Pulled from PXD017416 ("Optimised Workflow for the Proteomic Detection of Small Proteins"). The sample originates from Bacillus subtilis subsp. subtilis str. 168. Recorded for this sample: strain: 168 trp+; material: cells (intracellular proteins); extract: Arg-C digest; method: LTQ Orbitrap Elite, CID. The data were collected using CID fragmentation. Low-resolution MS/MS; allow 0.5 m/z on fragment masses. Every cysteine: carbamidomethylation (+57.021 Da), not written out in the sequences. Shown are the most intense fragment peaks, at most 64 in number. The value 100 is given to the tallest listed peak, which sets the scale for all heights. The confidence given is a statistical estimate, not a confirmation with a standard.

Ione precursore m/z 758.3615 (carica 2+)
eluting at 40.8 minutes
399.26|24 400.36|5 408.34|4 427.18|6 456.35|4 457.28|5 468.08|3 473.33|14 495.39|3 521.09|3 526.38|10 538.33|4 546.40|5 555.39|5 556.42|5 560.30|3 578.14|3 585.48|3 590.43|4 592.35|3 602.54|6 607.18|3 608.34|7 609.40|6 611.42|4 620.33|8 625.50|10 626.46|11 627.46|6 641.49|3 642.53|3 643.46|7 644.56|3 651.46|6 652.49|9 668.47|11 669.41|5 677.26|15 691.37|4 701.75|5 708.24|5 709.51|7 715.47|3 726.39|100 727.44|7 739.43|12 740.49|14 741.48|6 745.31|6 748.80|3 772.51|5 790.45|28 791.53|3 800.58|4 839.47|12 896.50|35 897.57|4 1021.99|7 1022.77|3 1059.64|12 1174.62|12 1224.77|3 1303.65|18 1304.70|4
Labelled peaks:
m/z 457.28: b4
m/z 592.35: a5
m/z 611.42: y6-H2O
m/z 620.33: b5
m/z 652.49: y12++
m/z 677.26: b6
m/z 726.39: y7
m/z 727.44: y7 isotope
m/z 772.51: b7-H2O
m/z 790.45: b7
m/z 791.53: b7 isotope
m/z 839.47: y8
m/z 896.50: y9
m/z 897.57: y9 isotope
m/z 1059.64: y10
m/z 1174.62: y11
m/z 1224.77: b11
m/z 1303.65: y12
m/z 1304.70: y12 isotope
Hits: {"IVEDYGIPHISTGD": 0.99}
PTMs: none
Formula: C67H102N16O24
Calculated mass: 1514.7253 Da
Intensity explained: 51%
Bond coverage: 7 of 13
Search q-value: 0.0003
Measured neutral mass: 1514.708 Da
Order not fixed by the main ion series: I1-V2, P8-S11, T12-D14